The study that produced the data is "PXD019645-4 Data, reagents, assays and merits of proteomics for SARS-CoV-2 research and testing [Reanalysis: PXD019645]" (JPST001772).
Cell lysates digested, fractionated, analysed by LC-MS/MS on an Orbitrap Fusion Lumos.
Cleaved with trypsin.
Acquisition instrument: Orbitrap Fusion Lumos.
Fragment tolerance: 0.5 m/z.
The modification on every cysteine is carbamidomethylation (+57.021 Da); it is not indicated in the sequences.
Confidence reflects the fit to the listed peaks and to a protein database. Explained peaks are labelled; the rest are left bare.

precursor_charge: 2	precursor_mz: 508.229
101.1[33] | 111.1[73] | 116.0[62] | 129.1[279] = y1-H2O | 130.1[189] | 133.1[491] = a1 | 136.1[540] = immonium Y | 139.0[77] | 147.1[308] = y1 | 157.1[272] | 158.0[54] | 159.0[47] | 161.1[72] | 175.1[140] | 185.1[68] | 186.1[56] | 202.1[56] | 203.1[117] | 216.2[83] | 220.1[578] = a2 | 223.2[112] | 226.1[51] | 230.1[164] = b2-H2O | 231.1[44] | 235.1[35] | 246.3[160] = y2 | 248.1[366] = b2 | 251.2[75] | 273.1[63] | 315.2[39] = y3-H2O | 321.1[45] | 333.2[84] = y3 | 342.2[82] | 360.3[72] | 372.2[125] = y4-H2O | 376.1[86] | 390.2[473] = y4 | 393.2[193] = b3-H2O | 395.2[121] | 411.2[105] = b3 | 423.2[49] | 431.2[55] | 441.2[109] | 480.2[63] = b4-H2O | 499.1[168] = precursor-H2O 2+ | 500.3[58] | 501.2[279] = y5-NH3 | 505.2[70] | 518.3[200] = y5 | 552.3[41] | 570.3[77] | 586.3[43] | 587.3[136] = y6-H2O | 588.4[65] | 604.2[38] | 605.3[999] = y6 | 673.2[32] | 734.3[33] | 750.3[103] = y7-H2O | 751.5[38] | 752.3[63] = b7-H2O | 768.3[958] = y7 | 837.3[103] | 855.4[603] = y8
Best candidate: CSYSQGSVK
P(correct): 99%
Modifications: only the fixed ones; Backbone bonds with an ion: 8 of 8; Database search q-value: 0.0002; Order not shown by the fragments: none